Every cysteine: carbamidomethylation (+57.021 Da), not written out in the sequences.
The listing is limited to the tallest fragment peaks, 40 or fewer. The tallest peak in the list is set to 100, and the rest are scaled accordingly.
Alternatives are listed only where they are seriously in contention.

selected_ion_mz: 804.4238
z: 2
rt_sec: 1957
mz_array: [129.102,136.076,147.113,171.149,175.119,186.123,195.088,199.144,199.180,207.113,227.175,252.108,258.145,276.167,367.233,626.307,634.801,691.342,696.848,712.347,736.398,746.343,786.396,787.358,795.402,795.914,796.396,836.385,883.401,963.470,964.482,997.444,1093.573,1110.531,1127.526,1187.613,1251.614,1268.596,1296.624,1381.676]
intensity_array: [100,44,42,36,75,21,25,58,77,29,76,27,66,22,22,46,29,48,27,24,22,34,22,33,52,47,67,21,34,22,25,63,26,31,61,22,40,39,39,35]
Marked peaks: y1 +R (175.119); y6 (746.343); y7 +H (883.401); y8 +N (997.444); y9 +I (1110.531); y11 +SA (1268.596); y11++ (634.801); y12 +L (1381.676); y12++ (691.342); b2 +II (227.175); a2 (199.180); precursor-NH3++ (795.914)
Best match: IILSAINHNVNEDR
Confidence in the match: highly likely
Mods: none | Chemical formula: C68H114N22O23 | Precursor error: -6.0 ppm | Matched intensity: 36% | Bonds covered: 7 of 13 | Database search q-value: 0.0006 | Neutral mass: 1606.833 Da | Order not shown by the fragments: S4-A5, N9-D13

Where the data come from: Cleaved with trypsin.